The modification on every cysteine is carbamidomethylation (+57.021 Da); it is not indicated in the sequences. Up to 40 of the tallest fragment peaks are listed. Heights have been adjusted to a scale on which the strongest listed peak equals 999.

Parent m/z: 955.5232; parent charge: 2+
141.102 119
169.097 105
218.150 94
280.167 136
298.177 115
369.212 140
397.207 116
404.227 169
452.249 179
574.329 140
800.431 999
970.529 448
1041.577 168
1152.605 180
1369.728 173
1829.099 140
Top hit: APVTTASIQAGLPEGLWAK
How sure: 0.99
Competing matches: none in contention
Elemental formula: C87H140N22O26
Calculated monoisotopic mass: 1909.0309 Da
Explained intensity: 96%
Bond coverage: 9 of 18
Residues whose order the peaks leave open: A1-P2, V3-T4, T5-A6, S7-Q9, G11-L12, P13-E14, G15-L16, A18-K19
Fragment annotation: 800.431 [y7+]; 970.529 [y9+]; 1152.605 [y11-NH3+]; 452.249 [b5-H2O+]; 1369.728 [y13+]; 404.227 [y3+]; 1041.577 [y10+]; 369.212 [b4+]; 574.329 [y5+]; 280.167 [internal-PVT-H2O]; 141.102 [a2+]; 397.207 [internal-GLPE]; 298.177 [internal-PVT]; 169.097 [b2+]; 218.150 [y2+]

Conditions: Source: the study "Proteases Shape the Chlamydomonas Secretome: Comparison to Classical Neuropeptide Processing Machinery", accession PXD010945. The specimen is from Chlamydomonas reinhardtii. Sample conditions: material: soluble secretome of mating gametes; extract: SDS-PAGE gel slice, tryptic digest. Proteins were subjected to digestion with trypsin. The mass spectrometer used for acquisition was Orbitrap Fusion.